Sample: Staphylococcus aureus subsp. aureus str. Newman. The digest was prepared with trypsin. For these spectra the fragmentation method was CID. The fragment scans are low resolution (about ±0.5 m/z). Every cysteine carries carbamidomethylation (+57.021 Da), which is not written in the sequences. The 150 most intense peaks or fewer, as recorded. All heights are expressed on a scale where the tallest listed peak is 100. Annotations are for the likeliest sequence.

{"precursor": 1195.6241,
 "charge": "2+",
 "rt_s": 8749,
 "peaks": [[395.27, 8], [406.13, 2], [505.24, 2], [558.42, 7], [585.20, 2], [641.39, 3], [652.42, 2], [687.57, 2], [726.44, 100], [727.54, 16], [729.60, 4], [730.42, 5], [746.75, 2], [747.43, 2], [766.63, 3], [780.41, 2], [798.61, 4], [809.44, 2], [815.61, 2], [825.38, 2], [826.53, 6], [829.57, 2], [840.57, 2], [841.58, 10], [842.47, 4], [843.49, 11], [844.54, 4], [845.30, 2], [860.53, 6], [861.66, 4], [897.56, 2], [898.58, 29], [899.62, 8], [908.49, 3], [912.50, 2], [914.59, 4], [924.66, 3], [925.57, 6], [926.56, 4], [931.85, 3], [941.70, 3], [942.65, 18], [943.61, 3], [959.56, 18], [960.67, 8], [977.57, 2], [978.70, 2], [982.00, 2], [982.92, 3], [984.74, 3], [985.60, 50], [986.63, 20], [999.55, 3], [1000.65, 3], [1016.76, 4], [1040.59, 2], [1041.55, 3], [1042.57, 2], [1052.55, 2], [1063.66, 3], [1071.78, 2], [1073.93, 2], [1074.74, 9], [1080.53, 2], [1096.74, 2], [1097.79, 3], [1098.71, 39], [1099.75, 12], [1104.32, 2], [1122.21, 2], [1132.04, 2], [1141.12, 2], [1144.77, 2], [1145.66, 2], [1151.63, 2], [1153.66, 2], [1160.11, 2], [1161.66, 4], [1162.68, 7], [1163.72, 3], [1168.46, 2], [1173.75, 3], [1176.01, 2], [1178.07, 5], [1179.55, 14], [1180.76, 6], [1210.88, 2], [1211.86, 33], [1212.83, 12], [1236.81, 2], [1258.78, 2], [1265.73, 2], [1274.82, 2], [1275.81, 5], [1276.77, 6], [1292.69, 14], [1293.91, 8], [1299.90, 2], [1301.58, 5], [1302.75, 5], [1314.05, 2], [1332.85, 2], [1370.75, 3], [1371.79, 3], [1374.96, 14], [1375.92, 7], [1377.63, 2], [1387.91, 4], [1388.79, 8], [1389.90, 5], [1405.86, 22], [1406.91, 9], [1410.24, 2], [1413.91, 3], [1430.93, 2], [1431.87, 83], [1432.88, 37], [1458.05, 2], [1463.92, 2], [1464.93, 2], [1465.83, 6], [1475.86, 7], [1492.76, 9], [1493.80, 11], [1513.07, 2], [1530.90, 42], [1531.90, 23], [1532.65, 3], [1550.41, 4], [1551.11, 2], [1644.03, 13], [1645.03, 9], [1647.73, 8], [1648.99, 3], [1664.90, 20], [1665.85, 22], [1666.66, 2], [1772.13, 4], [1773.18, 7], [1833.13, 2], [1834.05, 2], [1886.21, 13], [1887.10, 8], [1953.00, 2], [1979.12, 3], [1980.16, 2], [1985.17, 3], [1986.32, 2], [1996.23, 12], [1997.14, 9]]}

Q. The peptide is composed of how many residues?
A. 22 residues.

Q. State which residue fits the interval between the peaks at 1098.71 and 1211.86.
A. Between the peaks lies a gap of 113.15, matching leucine or isoleucine (L/I), for which the residue mass is 113.08.

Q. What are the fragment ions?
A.
- y3 +IPR(+10), 395.27
- y4 +Y, 558.42
- y6 +PA, 726.44
- y7 +D, 841.58
- y8 +G, 898.58
- y9 +S, 985.60
- y10 +L, 1098.71
- y11 +L, 1211.86
- y12 +Y, 1374.96
- y13 +G, 1431.87
- y14 +V, 1530.90
- y15 +I, 1644.03
- y16 +Q, 1772.13
- y17 +N, 1886.21
- y18 +V, 1985.17
- b7, 747.43
- b8 +I, 860.53
- b9 +V, 959.56
- b10 +G, 1016.76
- b11 +Y, 1179.55
- b12 +L, 1292.69
- b13 +L, 1405.86
- b14 +S, 1492.76
- b16 +GD, 1664.90
- b18 +PA, 1833.13
- b19 +Y, 1996.23
- y13-H2O, 1413.91
- b7-NH3, 730.42
- b8-NH3, 843.49
- b9-H2O, 941.70
- b9-NH3, 942.65
- b10-NH3, 999.55
- b11-H2O, 1161.66
- b11-NH3, 1162.68
- b12-H2O, 1274.82
- b12-NH3, 1275.81
- b13-H2O, 1387.91
- b13-NH3, 1388.79
- b14-NH3, 1475.86
- b19-NH3, 1979.12
- a14, 1464.93
- y6+i, 727.54
- b8-NH3+i, 844.54
- b8+i, 861.66
- y8+i, 899.62
- b9+i, 960.67
- y9+i, 986.63
- y10+i, 1099.75
- b11-NH3+i, 1163.72
- y11+i, 1212.83
- y12+i, 1375.92
- b13-NH3+i, 1389.90
- b13+i, 1406.91
- y13+i, 1432.88
- y15+i, 1645.03
- b16+i, 1665.85
- b18+i, 1834.05
- y17+i, 1887.10
- b19-NH3+i, 1980.16
- y18+i, 1986.32
- b19+i, 1997.14

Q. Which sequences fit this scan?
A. GYNAVNQIVGYLLSGDPAYIPR(+10) (0.99)

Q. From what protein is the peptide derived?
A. UPF0297 protein NWMN_1518 (NWMN_1518, A6QHF8), residues 35 to 56.

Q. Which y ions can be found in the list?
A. y3, y4, y6, y7, y8, y9, y10, y11, y12, y13, y14, y15, y16, y17 and y18.

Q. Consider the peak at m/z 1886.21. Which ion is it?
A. At m/z 1886.21 the ion is y17, which denotes the last 17 residues (NQIVGYLLSGDPAYIPR), charge 1+.

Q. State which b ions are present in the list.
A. b7, b8, b9, b10, b11, b12, b13, b14, b16, b18 and b19.